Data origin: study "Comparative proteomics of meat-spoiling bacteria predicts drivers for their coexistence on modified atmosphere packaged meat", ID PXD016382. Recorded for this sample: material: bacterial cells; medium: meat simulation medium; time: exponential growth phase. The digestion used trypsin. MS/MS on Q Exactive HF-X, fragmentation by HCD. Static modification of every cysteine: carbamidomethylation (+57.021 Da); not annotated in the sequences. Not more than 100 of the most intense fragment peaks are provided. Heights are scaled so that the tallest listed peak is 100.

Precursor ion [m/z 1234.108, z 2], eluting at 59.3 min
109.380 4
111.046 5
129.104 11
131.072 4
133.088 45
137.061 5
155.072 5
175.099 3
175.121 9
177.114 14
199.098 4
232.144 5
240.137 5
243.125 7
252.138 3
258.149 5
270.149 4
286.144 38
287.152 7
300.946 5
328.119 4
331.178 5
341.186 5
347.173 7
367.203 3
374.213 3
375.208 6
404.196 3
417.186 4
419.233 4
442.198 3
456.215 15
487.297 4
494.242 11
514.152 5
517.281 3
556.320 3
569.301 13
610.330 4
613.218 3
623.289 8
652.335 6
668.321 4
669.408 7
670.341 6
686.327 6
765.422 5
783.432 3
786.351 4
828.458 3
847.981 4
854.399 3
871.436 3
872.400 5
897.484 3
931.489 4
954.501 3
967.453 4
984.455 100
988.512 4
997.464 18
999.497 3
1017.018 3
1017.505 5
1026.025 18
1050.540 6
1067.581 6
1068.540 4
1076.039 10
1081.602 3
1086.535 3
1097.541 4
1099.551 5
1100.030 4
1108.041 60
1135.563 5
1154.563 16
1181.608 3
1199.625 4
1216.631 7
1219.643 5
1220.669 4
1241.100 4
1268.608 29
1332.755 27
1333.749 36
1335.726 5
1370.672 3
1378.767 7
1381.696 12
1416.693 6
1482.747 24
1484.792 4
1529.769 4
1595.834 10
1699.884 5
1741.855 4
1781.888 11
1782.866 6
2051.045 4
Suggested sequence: GDLMPTAGEITINGIPTYEFGDR
ID confidence: very high
Other candidates: none in contention
Modified residues: none; Elemental formula: C108H167N27O37S; Explained intensity: 44%; Bonds covered: 15 of 22; From protein: Thiol reductant ABC exporter subunit CydC (cydC, A0A7Z8G5G8); Residues: 401-423; Species: Carnobacterium divergens; Residues whose order the peaks leave open: G1-L3, P5-A7, G8-E9, P16-T17, G21-D22
Peak identities:
- 175.12: y1
- 252.14: internal PTA-H2O
- 258.15: a3
- 270.15: internal PTA
- 286.14: b3
- 347.17: y3
- 417.19: b4
- 456.22: internal PTAGE
- 494.24: y4
- 569.30: internal PTAGEI
- 623.29: y5
- 668.32: b7-H2O
- 686.33: b7
- 786.35: y6
- 872.40: b9
- 984.46: y8
- 1017.02: y19-H2O^2+
- 1017.51: y19-NH3^2+
- 1026.03: y19^2+
- 1086.54: b11
- 1097.54: y9
- 1154.56: y10
- 1181.61: b12-H2O
- 1199.63: b12
- 1268.61: y11
- 1370.67: b14
- 1381.70: y12
- 1482.75: y13
- 1595.83: y14
- 1781.89: y16
- 2051.05: y19